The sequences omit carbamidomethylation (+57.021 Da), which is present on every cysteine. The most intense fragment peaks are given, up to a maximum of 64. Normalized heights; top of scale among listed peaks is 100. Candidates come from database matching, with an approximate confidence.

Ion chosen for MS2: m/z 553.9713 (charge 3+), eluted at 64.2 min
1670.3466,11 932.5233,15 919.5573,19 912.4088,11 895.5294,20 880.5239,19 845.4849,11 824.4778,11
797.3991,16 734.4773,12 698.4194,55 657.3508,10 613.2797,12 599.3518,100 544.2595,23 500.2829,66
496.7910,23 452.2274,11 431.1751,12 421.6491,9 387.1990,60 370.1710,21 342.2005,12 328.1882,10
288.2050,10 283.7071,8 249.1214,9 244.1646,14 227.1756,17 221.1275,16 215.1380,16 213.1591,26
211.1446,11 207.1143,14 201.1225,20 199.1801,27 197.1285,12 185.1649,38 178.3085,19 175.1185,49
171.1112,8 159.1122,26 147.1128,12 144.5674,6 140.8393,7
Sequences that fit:
1. ITDDVIASFVVLPN(+0.98)R [very strong, 98%]
PTMs: deamidation on N14
Precursor mass error: +2.5 ppm
Intensity explained: 59%
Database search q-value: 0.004
Observed mass: 1658.892 Da
Fragment matches:
y1 175.1185
int VI-CO 185.1649
b2-H2O 197.1285
int LP 211.1446
int VI 213.1591
b2 215.1380
int DVI 328.1882
y3-NH3 370.1710
y3 387.1990
int TDDV 431.1751
y4 500.2829
b5 544.2595
y5 599.3518
b6 657.3508
y6 698.4194
b8-H2O 797.3991
y7 845.4849
y8 932.5233

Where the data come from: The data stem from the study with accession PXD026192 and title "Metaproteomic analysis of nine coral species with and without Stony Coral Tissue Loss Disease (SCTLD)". Conditions of this sample: organism: Dichocoenia stokesii; material: coral nubbin (tissue with skeleton). Proteins were cut into peptides with trypsin. Acquisition instrument: Orbitrap Fusion Lumos.